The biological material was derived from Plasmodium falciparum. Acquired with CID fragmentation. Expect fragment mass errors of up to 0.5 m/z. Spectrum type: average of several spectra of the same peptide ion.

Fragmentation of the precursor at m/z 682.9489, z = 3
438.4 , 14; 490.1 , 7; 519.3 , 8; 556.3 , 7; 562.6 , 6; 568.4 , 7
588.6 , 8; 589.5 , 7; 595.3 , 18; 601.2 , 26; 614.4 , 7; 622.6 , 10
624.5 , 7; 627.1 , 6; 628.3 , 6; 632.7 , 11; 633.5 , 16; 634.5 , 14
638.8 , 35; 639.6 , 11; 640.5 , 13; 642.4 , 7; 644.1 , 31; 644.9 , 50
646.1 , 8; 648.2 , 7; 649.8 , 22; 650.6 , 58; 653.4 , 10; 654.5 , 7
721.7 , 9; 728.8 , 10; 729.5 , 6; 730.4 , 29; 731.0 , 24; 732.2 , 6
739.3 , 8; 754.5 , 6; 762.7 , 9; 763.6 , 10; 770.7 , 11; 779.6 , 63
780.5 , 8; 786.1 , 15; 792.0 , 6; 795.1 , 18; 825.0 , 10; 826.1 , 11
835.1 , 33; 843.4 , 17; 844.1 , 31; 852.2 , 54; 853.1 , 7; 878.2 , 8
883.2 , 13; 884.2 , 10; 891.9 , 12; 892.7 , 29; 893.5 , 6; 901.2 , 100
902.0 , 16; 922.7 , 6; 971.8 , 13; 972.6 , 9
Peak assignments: 519.3 -> y4; 438.4 -> y7^2 +IKD; 588.6 -> y10^2 +NAD; 728.8 -> y12^2 +NS[+79.9663]; 779.6 -> y13^2 +T; 844.1 -> y14^2 +E; 901.2 -> y15^2 +N; 601.2 -> y15^3; 644.9 -> y16^3 +M; 490.1 -> b4; 852.2 -> y15-H3PO4^2; 650.6 -> precursor-H3PO4^3
Candidate peptides:
- DMNETNS[+79.9663]NADIKDDEKK, probability 75%
- DMNET[+79.9663]NSNADIKDDEKK, probability 20%
Positional isomers that this scan does not fully resolve.